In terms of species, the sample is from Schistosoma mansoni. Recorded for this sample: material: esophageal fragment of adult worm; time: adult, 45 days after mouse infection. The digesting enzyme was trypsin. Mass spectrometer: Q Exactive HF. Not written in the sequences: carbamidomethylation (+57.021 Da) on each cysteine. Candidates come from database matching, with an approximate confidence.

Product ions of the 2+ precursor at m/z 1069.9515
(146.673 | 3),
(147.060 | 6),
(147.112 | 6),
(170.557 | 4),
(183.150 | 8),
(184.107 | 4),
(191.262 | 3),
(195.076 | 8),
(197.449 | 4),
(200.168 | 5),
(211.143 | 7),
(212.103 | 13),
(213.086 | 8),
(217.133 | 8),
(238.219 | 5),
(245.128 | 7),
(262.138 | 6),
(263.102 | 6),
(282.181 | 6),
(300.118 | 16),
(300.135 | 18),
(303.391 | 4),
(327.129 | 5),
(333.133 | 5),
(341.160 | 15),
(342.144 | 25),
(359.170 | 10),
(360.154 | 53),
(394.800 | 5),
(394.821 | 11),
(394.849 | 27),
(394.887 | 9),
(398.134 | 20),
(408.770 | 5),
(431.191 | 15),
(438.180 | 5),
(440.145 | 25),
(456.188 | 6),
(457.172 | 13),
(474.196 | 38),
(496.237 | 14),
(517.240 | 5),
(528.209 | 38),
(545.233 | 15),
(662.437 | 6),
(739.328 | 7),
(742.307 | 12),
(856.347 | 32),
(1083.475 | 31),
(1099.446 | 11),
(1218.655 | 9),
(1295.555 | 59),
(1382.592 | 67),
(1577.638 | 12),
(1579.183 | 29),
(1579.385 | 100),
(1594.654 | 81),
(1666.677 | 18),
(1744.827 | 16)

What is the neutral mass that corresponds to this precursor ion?
2137.888 Da, i.e. (m/z − 1.00728) × 2.

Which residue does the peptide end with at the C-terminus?
The residue is lysine (K).

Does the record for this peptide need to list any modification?
None to report.

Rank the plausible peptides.
NPFDAPDSPDNLNMDSFDK
Match confidence: firm

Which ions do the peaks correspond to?
147.112 = y1, 262.138 = y2, 496.237 = y4, 742.307 = y6, 856.347 = y7, 1083.475 = y9, 1295.555 = y11, 1382.592 = y12, 1594.654 = y14, 212.103 = b2, 359.170 = b3, 474.196 = b4, 545.233 = b5, 1577.638 = y14-NH3, 195.076 = b2-NH3, 341.160 = b3-H2O, 342.144 = b3-NH3, 456.188 = b4-H2O, 457.172 = b4-NH3, 528.209 = b5-NH3, 184.107 = a2, 517.240 = a5, 213.086 = internal-PD, 217.133 = internal-PF-CO, 245.128 = internal-PF, 263.102 = internal-FD, 300.118 = internal-PDS, 327.129 = internal-PDN, 360.154 = internal-PFD, 431.191 = internal-PFDA

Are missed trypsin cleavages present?
Zero missed sites.

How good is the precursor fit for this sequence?
The m/z calculates to 1069.9522, so the error is -0.7 ppm.

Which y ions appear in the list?
y1, y2, y4, y6, y7, y9, y11, y12 and y14.